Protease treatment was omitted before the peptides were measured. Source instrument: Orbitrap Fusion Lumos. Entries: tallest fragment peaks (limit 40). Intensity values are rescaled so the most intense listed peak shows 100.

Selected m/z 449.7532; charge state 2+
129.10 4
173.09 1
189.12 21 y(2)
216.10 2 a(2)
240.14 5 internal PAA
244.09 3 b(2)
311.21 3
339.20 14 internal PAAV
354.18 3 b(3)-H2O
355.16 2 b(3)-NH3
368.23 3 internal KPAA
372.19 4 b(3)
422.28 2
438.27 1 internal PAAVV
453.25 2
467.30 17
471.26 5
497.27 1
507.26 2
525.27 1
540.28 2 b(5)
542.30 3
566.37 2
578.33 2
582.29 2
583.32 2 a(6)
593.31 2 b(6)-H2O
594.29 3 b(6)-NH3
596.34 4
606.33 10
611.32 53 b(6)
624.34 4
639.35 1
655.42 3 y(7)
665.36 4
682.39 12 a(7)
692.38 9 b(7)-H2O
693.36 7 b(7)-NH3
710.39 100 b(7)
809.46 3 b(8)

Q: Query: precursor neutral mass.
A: 897.492 Da, from (m/z − 1.00728) × 2.

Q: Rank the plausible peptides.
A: NEKPAAVVA - 99%

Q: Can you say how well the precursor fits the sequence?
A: Calculated m/z: 449.7533; error: -0.1 ppm.